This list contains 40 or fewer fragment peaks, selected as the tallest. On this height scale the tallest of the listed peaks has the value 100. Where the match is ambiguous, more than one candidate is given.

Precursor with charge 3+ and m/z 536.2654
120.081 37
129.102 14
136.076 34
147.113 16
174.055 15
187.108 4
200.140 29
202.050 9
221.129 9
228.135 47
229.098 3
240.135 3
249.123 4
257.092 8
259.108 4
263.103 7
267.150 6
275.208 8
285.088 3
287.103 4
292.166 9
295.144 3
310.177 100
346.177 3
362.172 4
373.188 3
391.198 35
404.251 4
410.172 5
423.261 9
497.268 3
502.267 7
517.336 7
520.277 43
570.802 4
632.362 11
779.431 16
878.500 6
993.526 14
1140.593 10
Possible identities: unknown

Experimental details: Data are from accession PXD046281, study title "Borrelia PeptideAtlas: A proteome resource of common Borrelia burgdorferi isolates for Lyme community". Taxonomy: Borreliella burgdorferi. Experimental condition: run type: fraction series; strain: B31-5A4; extract: total proteome, high pH reversed-phase fractionation; fraction: fraction 11.